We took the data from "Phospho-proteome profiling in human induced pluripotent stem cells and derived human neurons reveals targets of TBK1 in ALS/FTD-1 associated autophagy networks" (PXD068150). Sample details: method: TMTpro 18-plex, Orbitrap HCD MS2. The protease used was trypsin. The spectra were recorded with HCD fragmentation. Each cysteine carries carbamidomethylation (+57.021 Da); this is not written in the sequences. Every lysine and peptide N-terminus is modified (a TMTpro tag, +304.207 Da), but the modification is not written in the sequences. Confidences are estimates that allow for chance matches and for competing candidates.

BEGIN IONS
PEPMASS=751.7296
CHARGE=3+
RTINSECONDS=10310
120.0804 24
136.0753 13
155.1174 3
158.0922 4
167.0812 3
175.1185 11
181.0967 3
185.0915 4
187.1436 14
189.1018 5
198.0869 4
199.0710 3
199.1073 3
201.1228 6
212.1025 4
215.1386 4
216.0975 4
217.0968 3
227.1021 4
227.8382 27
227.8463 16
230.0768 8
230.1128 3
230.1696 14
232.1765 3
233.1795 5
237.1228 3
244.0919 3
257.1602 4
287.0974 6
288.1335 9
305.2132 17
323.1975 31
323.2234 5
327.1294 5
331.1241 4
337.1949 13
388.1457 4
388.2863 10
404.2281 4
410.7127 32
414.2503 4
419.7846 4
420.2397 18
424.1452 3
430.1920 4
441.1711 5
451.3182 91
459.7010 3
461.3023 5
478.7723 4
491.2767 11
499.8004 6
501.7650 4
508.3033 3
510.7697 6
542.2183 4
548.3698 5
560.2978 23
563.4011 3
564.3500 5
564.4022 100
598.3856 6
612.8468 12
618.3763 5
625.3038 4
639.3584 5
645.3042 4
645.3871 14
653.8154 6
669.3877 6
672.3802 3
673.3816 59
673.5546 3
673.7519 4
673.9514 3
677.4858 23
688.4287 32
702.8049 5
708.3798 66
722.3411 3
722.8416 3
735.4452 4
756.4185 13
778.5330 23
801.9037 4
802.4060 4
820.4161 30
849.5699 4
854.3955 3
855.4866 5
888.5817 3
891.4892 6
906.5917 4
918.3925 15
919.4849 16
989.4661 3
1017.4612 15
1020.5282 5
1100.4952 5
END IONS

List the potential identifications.
DAS[+79.9663]LM[+15.9949]VTNDGATILK, almost certain, 99%

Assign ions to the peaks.
ion	m/z
TI-CO internal	187.1436
TN-H2O internal	198.0869
VT internal	201.1228
GAT-H2O internal	212.1025
TI internal	215.1386
TN internal	216.0975
ND internal	230.0768
GAT internal	230.1128
DGA internal	244.0919
NDG internal	287.0974
intact tag	305.2132
TND internal	331.1241
TNDG internal	388.1457
b1+	420.2397
VTND internal	430.1920
y1+	451.3182
b2+	491.2767
b3-H3PO4+	560.2978
y2+	564.4022
b4-H3PO4+	673.3816
y3+	677.4858
y4+	778.5330
b5-H3PO4+	820.4161
y5+	849.5699
b5-CH4SO+	854.3955
y6-H2O+	888.5817
y6+	906.5917
b5+	918.3925
b6-H3PO4+	919.4849
a6+	989.4661
b6+	1017.4612
b7-H3PO4+	1020.5282
b7-H2O+	1100.4952

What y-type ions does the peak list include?
y1, y2, y3, y4, y5 and y6.

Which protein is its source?
T-complex protein 1 subunit beta (CCT2, P78371), residues 58 to 72.

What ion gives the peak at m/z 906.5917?
That's y6+ at m/z 906.5917, in other words the last 6 residues (GATILK), charge 1+.

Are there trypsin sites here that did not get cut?
It has none.